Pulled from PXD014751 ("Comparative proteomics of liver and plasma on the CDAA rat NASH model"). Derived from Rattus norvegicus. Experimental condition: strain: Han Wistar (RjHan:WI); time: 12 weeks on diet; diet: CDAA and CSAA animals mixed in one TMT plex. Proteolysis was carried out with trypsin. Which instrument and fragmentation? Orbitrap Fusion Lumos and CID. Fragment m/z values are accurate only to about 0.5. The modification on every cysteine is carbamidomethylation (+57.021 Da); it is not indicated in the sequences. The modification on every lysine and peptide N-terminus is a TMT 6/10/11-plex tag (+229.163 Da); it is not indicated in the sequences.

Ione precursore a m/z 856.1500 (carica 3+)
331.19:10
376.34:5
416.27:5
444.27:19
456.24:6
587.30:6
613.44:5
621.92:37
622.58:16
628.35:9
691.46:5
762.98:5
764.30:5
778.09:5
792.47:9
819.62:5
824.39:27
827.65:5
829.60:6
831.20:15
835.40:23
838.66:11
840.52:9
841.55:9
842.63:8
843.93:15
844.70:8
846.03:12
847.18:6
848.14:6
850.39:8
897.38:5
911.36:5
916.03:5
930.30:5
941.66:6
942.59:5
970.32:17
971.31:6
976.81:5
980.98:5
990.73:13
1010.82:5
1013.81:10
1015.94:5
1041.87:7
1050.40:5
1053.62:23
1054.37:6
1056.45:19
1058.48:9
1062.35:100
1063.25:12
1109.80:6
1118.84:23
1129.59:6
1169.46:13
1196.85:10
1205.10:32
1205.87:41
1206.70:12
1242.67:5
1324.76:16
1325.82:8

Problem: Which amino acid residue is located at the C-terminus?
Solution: That is arginine (R).

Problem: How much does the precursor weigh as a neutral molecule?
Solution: 2565.428 Da, calculated as (m/z − 1.00728) × 3.

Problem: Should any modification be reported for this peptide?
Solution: Negative.

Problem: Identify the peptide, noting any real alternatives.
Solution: TLPSPLNSGLDLANKMPSPR [0.99]

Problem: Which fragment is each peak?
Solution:
331.19,b1
416.27,a2
444.27,b2
456.24,y4
587.30,y5
621.92,y9(2+)
628.35,b4
838.66,b6
850.39,parent-18(3+)
970.32,y16(2+)
990.73,b15(2+)
1013.81,y17(2+)
1056.45,b16(2+)
1058.48,y7
1062.35,y18(2+)
1118.84,y19(2+)
1129.59,y8
1196.85,b19(2+)
1242.67,y9
1324.76,b11
1325.82,b11+i